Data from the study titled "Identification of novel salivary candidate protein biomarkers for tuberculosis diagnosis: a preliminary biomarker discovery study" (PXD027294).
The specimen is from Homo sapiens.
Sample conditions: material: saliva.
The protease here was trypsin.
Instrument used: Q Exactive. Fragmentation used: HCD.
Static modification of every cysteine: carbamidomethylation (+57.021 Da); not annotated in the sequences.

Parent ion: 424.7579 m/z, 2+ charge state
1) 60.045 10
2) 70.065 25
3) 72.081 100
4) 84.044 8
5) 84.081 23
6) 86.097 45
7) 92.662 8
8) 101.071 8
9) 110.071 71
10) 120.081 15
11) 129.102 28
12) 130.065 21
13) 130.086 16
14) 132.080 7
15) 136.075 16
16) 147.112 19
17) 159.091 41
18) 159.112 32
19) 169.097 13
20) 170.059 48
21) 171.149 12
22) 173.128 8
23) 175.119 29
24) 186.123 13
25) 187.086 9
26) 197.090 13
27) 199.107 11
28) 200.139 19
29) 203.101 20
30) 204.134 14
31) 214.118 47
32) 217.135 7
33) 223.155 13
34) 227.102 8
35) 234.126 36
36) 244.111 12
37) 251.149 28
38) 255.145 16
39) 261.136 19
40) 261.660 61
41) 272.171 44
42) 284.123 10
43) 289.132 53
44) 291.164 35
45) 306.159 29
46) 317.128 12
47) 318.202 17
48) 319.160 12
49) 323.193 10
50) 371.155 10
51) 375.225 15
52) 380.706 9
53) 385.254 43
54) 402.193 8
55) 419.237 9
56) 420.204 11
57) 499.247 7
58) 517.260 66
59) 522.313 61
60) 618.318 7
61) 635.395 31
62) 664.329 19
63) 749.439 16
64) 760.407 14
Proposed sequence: VNLHLPR, probability 99%
Chemical formula: C38H65N13O9
Precursor mass error: -1.9 ppm
Intensity explained: 46%
Cleavages seen: 6 of 6
Protein: Serpin B13 (SERPINB13, Q9UIV8)
Residues: 281-287
Species: Homo sapiens
Precursor neutral mass: 847.501 Da
Assigned peaks: 72.081 V immonium | 110.071 H immonium | 261.660 y(4)^2+ | 522.313 y(4) | 214.118 b(2) | 86.097 L/I immonium | 272.171 y(2) | 385.254 y(3) | 635.395 y(5) | 175.119 y(1) | 251.149 int(LH) | 70.065 P immonium | 318.202 y(5)^2+ | 749.439 y(6) | 255.145 y(2)-NH3 | 375.225 y(6)^2+ | 186.123 a(2) | 197.090 b(2)-NH3 | 223.155 int(LH-CO)